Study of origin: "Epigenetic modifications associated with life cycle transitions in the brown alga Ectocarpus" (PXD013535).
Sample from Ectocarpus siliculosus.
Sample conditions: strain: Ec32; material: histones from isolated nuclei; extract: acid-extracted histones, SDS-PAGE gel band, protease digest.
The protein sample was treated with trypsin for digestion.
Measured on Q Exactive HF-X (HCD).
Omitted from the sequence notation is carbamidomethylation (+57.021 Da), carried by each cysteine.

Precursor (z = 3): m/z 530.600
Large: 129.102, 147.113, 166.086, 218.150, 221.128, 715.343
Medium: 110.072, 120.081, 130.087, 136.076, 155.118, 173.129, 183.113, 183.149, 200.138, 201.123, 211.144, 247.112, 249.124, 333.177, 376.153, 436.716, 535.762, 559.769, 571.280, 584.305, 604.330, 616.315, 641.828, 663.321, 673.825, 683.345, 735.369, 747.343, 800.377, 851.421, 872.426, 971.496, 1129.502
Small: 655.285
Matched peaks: 663.321 is y6 | 800.377 is y7 | 535.762 is y11 2+ | 571.280 is y12 2+ | 249.124 is b2 | 221.128 is a2 | 110.072 is imm(H) | 120.081 is imm(F)
Top hit: TFSIAAGAAHVCATGR, 90%
Mods: only the fixed ones; Molecular formula: C67H108N22O21S; Theoretical neutral mass: 1588.7780 Da; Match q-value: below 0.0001; From protein: non-specific serine/threonine protein kinase (Esi_0060_0082, D8LQT3); Protein positions: 274-289; Protein's organism: Ectocarpus siliculosus; Residues whose order the peaks leave open: T1-F2, S3-I4, A6-A9, V11-R16
Probably mixed in: VM(+15.99)DLM(+15.99)VHMATVDAK, 3+, precursor 531.59. Ions: 147.113 is y1 | 218.150 is y2 | 247.112 is b2 | 333.177 is y3 | 604.330 is y6 | 735.369 is y7 | 872.426 is y8 | 971.496 is y9